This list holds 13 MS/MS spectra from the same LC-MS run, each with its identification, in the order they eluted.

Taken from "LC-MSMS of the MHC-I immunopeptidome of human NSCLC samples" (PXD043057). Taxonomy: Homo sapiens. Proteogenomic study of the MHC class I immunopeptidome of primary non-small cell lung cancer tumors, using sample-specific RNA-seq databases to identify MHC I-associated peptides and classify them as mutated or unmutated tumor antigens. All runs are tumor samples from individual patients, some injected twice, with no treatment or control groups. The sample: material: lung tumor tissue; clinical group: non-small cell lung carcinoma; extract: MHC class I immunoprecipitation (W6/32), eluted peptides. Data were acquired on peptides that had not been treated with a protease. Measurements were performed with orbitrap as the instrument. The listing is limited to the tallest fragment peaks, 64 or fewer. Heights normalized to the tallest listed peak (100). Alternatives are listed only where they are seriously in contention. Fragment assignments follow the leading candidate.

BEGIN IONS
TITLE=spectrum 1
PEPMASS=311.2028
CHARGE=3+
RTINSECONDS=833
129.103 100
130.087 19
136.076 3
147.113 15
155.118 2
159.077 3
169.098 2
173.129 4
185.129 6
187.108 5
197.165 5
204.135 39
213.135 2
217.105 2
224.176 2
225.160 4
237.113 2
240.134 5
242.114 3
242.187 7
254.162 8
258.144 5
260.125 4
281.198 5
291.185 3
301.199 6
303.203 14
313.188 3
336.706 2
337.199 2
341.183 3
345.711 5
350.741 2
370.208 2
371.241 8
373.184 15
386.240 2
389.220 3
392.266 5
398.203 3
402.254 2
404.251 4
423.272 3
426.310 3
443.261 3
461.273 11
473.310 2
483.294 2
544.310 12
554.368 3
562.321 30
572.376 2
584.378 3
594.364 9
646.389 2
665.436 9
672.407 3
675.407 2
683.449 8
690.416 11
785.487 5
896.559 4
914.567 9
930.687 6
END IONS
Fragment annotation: y1 +K 147.113, y2 +G 204.135, y3 +V 303.203, y4 +T 404.251, y5 +G 461.273, y6 +T 562.321, y7 +K 690.416, y7 2+ 345.711, y8 2+ +L 402.254, b2 +KL 242.187, b8 785.487, y1-H2O 129.103, y1-NH3 130.087, y2-NH3 187.108, y4-H2O 386.240, y5-H2O 443.261, y6-H2O 544.310, y7-H2O 672.407, y7-H2O 2+ 336.706, y7-NH3 2+ 337.199, b2-H2O 224.176, b2-NH3 225.160, int(TG) 159.077, int(GTV-H2O) 240.134, int(TGT-H2O) 242.114, int(GTV) 258.144, int(TGT) 260.125
Sequence: KLKTGTVGK [confident]
Modified residues: none | Protein match: Kanadaptin (SLC4A1AP, Q9BWU0) | Protein positions: 564-572 | Species: Homo sapiens | Measured neutral mass: 930.587 Da

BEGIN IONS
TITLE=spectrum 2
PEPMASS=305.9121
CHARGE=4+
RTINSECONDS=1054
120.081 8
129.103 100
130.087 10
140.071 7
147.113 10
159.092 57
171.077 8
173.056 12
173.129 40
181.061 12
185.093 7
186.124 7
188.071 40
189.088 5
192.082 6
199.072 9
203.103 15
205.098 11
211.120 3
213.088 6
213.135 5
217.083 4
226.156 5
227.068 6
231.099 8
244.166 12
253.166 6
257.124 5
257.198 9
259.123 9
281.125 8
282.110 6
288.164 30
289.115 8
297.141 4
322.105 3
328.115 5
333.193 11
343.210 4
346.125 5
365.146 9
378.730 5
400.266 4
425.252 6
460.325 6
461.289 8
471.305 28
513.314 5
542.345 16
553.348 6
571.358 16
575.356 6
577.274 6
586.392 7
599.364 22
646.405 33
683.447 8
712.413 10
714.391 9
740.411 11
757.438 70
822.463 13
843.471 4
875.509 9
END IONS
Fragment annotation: y1 +W 205.098, y2 +K 333.193, y3 +K 461.289, y5 +GK 646.405, y7 +TQ 875.509, b2 +TE 231.099, b3 +D 346.125, y6-NH3 757.438, b2-H2O 213.088, b3-H2O 328.115, a2 203.103, imm. W 159.092
Sequence: TEDTQGKKKW [confident]
Modified residues: none | Protein match: Kinase D-interacting substrate of 220 kDa (KIDINS220, Q9ULH0) | Protein positions: 642-651 | Species: Homo sapiens | Measured neutral mass: 1219.619 Da
Probable second peptide in the scan: SLDGAARPK (3+), giving y1 147.113, y2 244.166, y3 400.266, y4 471.305, y5 542.345, y6 599.364, y7 714.391

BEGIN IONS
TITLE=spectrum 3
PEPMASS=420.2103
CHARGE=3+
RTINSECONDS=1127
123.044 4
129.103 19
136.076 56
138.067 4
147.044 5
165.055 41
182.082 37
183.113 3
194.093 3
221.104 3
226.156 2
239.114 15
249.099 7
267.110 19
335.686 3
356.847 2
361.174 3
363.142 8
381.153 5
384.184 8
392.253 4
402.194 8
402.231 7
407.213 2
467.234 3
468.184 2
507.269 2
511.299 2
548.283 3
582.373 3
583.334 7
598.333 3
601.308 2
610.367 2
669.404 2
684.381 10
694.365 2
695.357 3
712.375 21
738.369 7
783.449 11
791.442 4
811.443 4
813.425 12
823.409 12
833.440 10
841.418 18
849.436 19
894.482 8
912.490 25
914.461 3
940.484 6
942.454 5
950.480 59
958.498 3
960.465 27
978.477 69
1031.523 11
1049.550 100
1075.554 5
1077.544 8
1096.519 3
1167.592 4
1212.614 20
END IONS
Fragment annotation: y1 +Y 182.082, y6 791.442, b2 +HE 267.110, b3 +N 381.153, b4 +S 468.184, b6 2+ +PR 361.174, b7 +K 849.436, b8 +E 978.477, b9 +V 1077.544, b2-H2O 249.099, b3-H2O 363.142, b8-H2O 960.465, a2 239.114, a8 950.480, a9 1049.550, int(PRKE) 511.299, int(PRKEV) 610.367, imm. Y 136.076
Sequence: HENSPRKEVY [confident]
Modified residues: none | Protein match: Phosphatidylinositol 5-phosphate 4-kinase type-2 alpha (PIP4K2A, P48426) | Protein positions: 344-353 | Species: Homo sapiens | Measured neutral mass: 1257.609 Da

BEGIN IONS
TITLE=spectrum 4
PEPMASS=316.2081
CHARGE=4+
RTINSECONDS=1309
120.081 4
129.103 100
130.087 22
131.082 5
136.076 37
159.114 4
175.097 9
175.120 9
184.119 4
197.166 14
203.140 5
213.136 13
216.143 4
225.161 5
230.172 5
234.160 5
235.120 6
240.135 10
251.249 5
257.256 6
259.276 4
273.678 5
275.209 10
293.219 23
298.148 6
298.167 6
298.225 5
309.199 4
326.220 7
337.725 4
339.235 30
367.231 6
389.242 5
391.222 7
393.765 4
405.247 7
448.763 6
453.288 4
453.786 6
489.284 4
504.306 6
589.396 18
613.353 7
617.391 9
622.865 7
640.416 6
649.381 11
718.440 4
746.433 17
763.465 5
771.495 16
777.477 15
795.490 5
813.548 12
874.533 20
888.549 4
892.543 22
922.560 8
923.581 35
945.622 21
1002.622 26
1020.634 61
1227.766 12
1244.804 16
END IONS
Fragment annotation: y2 +KK 275.209, y6 2+ 393.765, y7 +H 923.581, y8 +P 1020.634, y1-H2O 129.103, y1-NH3 130.087, y7-H2O 2+ 453.288, y8-H2O 1002.622, b2-NH3 225.161, int(PHR) 391.222, int(LPHR) 504.306, int(PHRLI) 617.391, int(PHRLIE) 746.433
Sequence: KLPHRLIEKK [probable]
Modified residues: none | Measured neutral mass: 1260.803 Da

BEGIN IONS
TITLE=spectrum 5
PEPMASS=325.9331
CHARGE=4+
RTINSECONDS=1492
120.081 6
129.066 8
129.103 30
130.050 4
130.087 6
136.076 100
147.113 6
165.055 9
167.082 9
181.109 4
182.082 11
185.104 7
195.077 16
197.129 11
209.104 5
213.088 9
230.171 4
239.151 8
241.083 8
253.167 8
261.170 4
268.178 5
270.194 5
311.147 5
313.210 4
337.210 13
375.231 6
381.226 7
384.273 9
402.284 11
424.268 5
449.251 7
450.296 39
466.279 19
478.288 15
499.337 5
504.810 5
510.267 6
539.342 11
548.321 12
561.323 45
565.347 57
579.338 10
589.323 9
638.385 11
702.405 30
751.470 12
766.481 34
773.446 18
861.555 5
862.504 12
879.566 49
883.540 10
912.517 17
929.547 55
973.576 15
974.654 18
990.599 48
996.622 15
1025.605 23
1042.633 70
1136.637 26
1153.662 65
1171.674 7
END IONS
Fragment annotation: y1 +Y 182.082, y3 +RK 466.279, y4 +V 565.347, y5 +H 702.405, y6 +A 773.446, y7 +R 929.547, y8 +L 1042.633, y9 +E 1171.674, y3-NH3 449.251, y4-NH3 548.321, y7-NH3 912.517, y8-NH3 1025.605, y9-H2O 1153.662, b2-H2O 241.083, b4-H2O 510.267, int(AH-CO) 181.109, int(AH) 209.104, int(LR) 270.194, int(VRK) 384.273, int(LRAH) 478.288, imm. Y 136.076
Sequence: EELRAHVRKY [confident]
Modified residues: none | Protein match: Nck-associated protein 1 (NCKAP1, Q9Y2A7) | Protein positions: 413-422 | Species: Homo sapiens | Measured neutral mass: 1299.703 Da

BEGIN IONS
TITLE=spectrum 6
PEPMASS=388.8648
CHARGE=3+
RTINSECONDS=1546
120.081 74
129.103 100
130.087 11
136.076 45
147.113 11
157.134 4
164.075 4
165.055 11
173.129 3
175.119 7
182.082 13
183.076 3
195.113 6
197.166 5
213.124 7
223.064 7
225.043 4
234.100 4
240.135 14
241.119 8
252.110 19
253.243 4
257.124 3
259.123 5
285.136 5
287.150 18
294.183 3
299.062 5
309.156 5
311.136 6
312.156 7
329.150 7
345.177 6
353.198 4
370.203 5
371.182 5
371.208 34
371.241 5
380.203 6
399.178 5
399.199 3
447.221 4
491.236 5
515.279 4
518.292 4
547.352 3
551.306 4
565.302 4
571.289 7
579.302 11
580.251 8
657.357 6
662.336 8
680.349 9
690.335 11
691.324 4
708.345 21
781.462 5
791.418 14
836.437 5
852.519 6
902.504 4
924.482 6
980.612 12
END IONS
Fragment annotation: y1 +Y 182.082, y2 +F 329.150, y5 +GGH 580.251, y6 +K 708.345, b8 836.437, y6-NH3 691.324, b2-H2O 240.135, b2-NH3 241.119, b3-NH3 312.156, int(GGH) 252.110, int(KGGH) 380.203, int(GGHF) 399.178, imm. F 120.081, imm. Y 136.076
Sequence: KEAQKGGHFY [probable]
Modified residues: none | Protein match: DNA mismatch repair protein Msh6 (MSH6, P52701) | Protein positions: 157-166 | Species: Homo sapiens | Measured neutral mass: 1163.573 Da

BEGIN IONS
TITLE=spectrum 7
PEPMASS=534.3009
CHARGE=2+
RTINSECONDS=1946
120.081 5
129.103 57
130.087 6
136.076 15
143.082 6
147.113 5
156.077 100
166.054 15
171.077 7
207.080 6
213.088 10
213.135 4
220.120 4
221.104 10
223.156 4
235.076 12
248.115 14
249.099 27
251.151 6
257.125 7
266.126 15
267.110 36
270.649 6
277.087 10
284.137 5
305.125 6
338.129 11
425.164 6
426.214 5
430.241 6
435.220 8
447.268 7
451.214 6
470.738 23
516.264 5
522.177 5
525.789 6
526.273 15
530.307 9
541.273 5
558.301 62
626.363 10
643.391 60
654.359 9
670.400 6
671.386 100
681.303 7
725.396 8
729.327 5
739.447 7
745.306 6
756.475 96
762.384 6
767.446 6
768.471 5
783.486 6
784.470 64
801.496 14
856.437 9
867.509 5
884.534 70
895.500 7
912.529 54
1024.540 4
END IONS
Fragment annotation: y1 +H 156.077, y2 +Q 284.137, y6 725.396, b4 430.241, b5 +Q 558.301, b6 +L 671.386, b7 +I 784.470, b8 +Q 912.529, y2-H2O 266.126, y2-NH3 267.110, b5-NH3 541.273, b5-H2O 2+ 270.649, b6-NH3 654.359, b7-NH3 767.446, b8-NH3 895.500, a5 530.307, a6 643.391, a7 756.475, a8 884.534, prec-NH3 2+ 525.789
Sequence: RVSSQLIQH [confident]
Modified residues: none | Protein match: Zinc finger protein 3 homolog (ZFP3, Q96NJ6) | Protein positions: 263-271 | Species: Homo sapiens | Measured neutral mass: 1066.587 Da

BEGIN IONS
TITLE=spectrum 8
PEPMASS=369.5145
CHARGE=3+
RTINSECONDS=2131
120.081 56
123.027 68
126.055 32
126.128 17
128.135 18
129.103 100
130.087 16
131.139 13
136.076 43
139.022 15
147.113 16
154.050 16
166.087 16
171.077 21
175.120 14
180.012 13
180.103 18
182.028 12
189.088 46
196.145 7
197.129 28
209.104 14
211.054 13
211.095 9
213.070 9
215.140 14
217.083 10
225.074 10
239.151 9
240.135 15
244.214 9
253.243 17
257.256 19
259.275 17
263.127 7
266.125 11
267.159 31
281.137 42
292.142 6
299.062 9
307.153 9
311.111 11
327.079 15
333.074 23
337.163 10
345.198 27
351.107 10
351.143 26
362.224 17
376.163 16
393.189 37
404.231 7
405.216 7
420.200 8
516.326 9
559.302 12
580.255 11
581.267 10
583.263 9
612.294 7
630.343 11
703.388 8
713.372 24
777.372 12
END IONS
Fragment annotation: y1 +F 166.087, y4 +HQK 559.302, y5 +A 630.343, y6 +M(+15.99) 777.372, b2 +SE 217.083, y3-H2O 404.231, y3-NH3 405.216, y6-CH4SO 713.372, a2 189.088, imm. F 120.081
Sequence: SEIM(+15.99)AHQKF [probable]
Modified residues: oxidation on M4 | Protein match: E3 ubiquitin-protein ligase UBR1 (UBR1, Q8IWV7) | Protein positions: 305-313 | Species: Homo sapiens | Measured neutral mass: 1105.522 Da

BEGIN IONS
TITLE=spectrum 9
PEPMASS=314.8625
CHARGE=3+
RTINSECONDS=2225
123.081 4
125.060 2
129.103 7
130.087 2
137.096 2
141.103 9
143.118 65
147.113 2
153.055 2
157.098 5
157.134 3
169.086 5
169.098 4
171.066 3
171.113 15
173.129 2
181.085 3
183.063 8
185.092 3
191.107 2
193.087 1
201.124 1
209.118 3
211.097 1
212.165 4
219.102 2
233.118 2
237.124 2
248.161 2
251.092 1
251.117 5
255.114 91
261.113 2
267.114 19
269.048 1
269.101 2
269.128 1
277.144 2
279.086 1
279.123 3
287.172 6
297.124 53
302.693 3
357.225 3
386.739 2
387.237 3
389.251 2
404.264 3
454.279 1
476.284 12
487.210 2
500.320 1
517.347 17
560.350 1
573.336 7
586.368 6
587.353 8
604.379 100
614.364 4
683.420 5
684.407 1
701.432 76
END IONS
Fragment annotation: y1 +K 147.113, y2 +T 248.161, y3 +R 404.264, y4 +I 517.347, y5 +S 604.379, y5 2+ 302.693, y6 +P 701.432, y7 2+ +A 386.739, b2 +GL 171.113, y1-H2O 129.103, y1-NH3 130.087, y3-NH3 387.237, y4-NH3 500.320, y5-H2O 586.368, y5-NH3 587.353, y6-H2O 683.420, y6-NH3 684.407, a2 143.118, int(AP-CO) 141.103, int(PS-CO) 157.098, int(AP) 169.098, int(SI-CO) 173.129, int(PS) 185.092, int(SI) 201.124, int(SIR) 357.225, int(PSIR) 454.279
Sequence: GLAPSIRTK [confident]
Modified residues: none | Protein match: Tenascin (TNC, P24821) | Protein positions: 1510-1518 | Species: Homo sapiens | Measured neutral mass: 941.566 Da

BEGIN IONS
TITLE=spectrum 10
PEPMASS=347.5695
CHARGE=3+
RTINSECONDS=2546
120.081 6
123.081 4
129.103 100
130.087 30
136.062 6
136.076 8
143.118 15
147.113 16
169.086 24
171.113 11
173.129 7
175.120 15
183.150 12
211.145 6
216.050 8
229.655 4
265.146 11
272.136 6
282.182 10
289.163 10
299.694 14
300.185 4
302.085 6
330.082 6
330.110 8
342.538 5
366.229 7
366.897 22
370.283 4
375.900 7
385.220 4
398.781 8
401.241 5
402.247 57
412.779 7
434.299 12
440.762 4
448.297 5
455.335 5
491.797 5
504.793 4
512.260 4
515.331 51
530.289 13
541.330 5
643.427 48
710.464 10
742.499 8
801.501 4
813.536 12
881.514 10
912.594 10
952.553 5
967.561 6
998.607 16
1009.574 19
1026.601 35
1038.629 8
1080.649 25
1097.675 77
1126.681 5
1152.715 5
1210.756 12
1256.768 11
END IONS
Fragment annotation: y1 +R 175.120, y2 +N 289.163, y3 +L 402.247, y4 +I 515.331, y5 +K 643.427, y6 +V 742.499, y7 +A 813.536, y8 +V 912.594, y2-NH3 272.136, y3-NH3 385.220, b2-NH3 211.145, b3-NH3 282.182
Sequence: KVAVKILNR [confident]
Modified residues: none | Measured neutral mass: 1039.687 Da

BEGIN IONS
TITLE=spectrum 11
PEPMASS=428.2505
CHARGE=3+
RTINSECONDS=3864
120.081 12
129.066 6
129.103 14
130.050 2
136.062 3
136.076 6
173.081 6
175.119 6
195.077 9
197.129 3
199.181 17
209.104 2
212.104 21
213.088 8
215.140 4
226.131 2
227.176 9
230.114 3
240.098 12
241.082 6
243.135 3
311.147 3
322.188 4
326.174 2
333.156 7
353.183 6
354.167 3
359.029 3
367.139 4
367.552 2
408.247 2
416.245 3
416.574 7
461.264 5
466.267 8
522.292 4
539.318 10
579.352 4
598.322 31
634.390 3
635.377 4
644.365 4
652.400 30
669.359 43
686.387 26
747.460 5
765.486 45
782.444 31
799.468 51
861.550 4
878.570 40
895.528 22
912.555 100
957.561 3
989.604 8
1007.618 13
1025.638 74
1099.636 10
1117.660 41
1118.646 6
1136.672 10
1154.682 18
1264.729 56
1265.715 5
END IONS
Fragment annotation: y2 +RF 322.188, y5 +AHR 686.387, y6 +L 799.468, y7 +L 912.555, y8 +I 1025.638, y9 +E 1154.682, b9 1117.660, y3-NH3 461.264, y4-NH3 598.322, y5-NH3 669.359, y6-NH3 782.444, y7-NH3 895.528, y9-H2O 1136.672, b2-H2O 240.098, b2-NH3 241.082, b3-H2O 353.183, b3-NH3 354.167, b4-H2O 466.267, b5-H2O 579.352, a2 230.114, int(IL-CO) 199.181, int(AH) 209.104, int(EI-CO) 215.140, int(IL) 227.176, int(EI) 243.135, imm. F 120.081
Sequence: QEILLAHRRF [confident]
Modified residues: none | Protein match: Calcium and integrin-binding protein 1 (CIB1, Q99828) | Protein positions: 25-34 | Species: Homo sapiens | Measured neutral mass: 1281.730 Da

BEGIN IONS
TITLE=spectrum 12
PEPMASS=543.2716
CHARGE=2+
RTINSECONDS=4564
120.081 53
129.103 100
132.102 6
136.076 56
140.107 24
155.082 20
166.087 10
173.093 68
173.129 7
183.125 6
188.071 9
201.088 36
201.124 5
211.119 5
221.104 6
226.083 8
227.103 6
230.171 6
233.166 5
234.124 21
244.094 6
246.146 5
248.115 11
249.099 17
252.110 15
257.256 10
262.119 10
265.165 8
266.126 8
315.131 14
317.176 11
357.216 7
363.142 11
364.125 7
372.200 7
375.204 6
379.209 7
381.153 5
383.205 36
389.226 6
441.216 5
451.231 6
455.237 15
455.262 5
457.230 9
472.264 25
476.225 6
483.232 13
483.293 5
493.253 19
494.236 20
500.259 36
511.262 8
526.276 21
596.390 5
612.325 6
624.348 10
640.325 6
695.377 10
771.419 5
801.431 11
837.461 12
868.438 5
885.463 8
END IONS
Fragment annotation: y1 +L 132.102, y2 +N 246.146, y3 +H 383.205, y4 +Q 511.262, y5 +I 624.348, y6 +F 771.419, y7 +N 885.463, b2 +AE 201.088, b3 +N 315.131, y4-H2O 493.253, y4-NH3 494.236, y7-NH3 868.438, a2 173.093, int(NFI) 375.204, int(IQH) 379.209, int(FIQH) 526.276, imm. F 120.081
Sequence: AENFIQHNL [confident]
Modified residues: none | Protein match: Lysophosphatidic acid receptor 6 (LPAR6, P43657) | Protein positions: 322-330 | Species: Homo sapiens | Measured neutral mass: 1084.529 Da

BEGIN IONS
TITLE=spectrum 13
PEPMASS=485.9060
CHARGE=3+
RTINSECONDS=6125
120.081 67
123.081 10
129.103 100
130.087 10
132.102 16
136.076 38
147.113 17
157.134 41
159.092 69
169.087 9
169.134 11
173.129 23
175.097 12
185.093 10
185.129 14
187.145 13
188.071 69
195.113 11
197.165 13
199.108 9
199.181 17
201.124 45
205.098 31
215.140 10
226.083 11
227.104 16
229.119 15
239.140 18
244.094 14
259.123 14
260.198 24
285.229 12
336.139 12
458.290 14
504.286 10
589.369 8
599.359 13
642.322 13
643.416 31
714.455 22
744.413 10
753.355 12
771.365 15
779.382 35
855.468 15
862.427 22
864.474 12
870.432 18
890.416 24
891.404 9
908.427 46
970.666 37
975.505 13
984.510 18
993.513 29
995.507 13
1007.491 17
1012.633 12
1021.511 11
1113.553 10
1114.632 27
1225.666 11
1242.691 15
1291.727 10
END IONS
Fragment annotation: y1 +W 205.098, y2 +M 336.139, y6 855.468, y7 +E 984.510, y8 +E 1113.553, b2 +VE 229.119, b7 870.432, b8 +H 1007.491, a2 201.124, imm. W 159.092
Sequence: VENEELRHLMW [confident]
Modified residues: none | Protein match: Nischarin (NISCH, Q9Y2I1) | Protein positions: 1153-1163 | Species: Homo sapiens | Measured neutral mass: 1454.696 Da